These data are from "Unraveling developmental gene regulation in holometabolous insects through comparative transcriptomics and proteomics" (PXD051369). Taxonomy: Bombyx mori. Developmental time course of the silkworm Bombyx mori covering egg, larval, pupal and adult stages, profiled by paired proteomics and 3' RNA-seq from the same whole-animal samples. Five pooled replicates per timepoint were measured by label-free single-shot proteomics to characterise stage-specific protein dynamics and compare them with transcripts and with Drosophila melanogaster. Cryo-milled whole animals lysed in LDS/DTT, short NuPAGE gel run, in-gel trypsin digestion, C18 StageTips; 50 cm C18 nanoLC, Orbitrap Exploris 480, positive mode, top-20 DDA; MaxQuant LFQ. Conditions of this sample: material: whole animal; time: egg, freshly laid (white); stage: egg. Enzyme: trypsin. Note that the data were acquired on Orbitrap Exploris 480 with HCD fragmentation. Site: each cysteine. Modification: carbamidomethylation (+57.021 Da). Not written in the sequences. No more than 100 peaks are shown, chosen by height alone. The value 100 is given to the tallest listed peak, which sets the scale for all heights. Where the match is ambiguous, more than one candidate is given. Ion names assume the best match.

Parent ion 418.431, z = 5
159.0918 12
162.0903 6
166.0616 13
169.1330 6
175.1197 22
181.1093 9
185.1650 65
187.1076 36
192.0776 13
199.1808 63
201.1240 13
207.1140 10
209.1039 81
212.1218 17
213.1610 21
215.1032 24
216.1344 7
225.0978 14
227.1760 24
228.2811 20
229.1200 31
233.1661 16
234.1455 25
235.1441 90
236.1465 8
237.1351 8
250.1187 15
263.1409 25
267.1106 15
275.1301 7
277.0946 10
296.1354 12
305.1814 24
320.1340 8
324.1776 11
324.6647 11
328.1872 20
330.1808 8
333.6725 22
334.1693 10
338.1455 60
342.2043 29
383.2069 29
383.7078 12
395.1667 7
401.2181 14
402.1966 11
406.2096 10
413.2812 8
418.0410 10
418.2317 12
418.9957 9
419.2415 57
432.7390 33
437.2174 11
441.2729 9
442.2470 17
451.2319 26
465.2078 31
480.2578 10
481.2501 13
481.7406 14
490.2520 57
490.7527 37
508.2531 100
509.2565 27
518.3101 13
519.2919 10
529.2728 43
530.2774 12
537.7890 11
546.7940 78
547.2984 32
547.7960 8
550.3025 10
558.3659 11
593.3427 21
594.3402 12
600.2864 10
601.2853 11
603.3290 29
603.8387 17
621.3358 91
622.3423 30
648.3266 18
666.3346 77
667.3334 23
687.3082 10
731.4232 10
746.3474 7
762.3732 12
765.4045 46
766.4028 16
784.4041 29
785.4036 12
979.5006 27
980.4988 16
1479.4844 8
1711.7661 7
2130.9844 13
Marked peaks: b(5) (508.2531), b(6) (621.3358), int. YV-CO (235.1441), b(2) (209.1039), y(10) 2+ (546.7940), y(6) (666.3346), int. VL-CO (185.1650), int. LL-CO (199.1808), b(3) (338.1455), y(9) 2+ (490.2520), y(7) (765.4045), y(5) (529.2728), y(9) 2+ 13C (490.7527), int. DV-CO (187.1076), y(8) 2+ (432.7390), y(10) 2+ 13C (547.2984), int. LD (229.1200), b(6) 13C (622.3423), int. LLD (342.2043), y(11) 2+ (603.3290), b(7) (784.4041), y(7) 2+ (383.2069), y(9) (979.5006), b(5) 13C (509.2565), b(4) (451.2319), int. YV (263.1409), y(2) (234.1455), y(3) (305.1814), int. DV (215.1032), int. LL (227.1760), y(6) 13C (667.3334), y(6) 2+ (333.6725), int. VL (213.1610), a(6) (593.3427), int. LDV (328.1872), y(6)-H2O (648.3266), y(4) (442.2470), b(11)-H2O 2+ (603.8387), y(9) 13C (980.4988), y(7) 13C (766.4028), int. HE (267.1106), int. HS (225.0978), y(9)-NH3 2+ (481.7406), y(9)-H2O 2+ (481.2501), int. LD-CO (201.1240), int. SHA (296.1354), y(7) 2+ 13C (383.7078), b(7) 13C (785.4036), y(5) 13C (530.2774), int. HEIG (437.2174), y(10)-H2O 2+ (537.7890), y(6)-H2O 2+ (324.6647), a(5) (480.2578), a(2) (181.1093), int. VLLD (441.2729), b(3)-H2O (320.1340), int. YV-CO 13C (236.1465), int. VH (237.1351), y(10) 2+ 13C2 (547.7960), y(2)-H2O (216.1344)
Candidates, best first:
1) AHEIGLYVLLDVVHSHASK (99%)
Modified residues: none; Theoretical neutral mass: 2087.1164 Da; Explained intensity: 78%; Bonds covered: 16 of 18; From protein: 1,4-alpha-glucan branching enzyme (A0A8R2GAR6); Neutral mass: 2087.119 Da; Residues the ladder does not order: A1-H2, S18-K19